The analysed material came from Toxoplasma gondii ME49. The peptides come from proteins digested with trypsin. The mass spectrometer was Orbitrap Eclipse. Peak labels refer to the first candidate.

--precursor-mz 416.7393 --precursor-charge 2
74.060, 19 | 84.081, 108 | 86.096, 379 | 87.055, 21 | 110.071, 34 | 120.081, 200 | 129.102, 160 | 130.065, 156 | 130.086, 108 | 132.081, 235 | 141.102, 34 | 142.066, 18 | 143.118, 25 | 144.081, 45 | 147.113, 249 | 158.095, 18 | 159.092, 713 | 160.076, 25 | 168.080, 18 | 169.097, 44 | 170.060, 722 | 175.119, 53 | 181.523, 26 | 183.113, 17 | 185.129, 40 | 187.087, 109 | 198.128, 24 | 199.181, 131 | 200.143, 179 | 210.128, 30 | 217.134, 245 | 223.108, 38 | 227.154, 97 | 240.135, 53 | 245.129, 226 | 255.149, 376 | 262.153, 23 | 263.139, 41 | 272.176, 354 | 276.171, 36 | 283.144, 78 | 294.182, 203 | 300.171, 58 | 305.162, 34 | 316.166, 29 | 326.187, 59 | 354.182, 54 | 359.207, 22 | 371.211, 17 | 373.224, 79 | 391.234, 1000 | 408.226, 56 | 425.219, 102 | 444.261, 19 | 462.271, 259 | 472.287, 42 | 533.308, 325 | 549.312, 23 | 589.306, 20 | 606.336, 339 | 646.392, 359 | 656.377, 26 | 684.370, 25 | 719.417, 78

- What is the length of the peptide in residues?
  Its length is 7 residues.

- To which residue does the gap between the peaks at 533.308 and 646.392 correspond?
  The distance between the peaks is 113.084, which fits the residue mass of leucine or isoleucine (L/I), 113.084.

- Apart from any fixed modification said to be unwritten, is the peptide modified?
  No modification to report.

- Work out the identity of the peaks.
  147.11 = y1 +K, 294.18 = y2 +F, 391.23 = y3 +P, 462.27 = y4 +A, 533.31 = y5 +A, 646.39 = y6 +L, 300.17 = b2 +WL, 371.21 = b3 +A, 129.10 = y1-H2O, 130.09 = y1-NH3, 276.17 = y2-H2O, 373.22 = y3-H2O, 444.26 = y4-H2O, 272.18 = a2, 408.23 = parent-NH3²⁺, 141.10 = internal AP-CO, 169.10 = internal AP, 185.13 = internal LA, 217.13 = internal PF-CO, 240.14 = internal AAP, 245.13 = internal PF, 316.17 = internal APF, 84.08 = immonium K-NH3, 86.10 = immonium L/I, 120.08 = immonium F, 159.09 = immonium W

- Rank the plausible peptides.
  WLAAPFK - very strong, 99%

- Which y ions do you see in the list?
  y1, y2, y3, y4, y5 and y6.

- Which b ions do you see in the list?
  b2 and b3.

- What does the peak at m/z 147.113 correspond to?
  The ion y1 gives the peak at m/z 147.113; it corresponds to the last residue (K), charge 1+.

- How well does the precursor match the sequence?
  Taking 416.7394 as the calculated m/z, the error equals -0.3 ppm.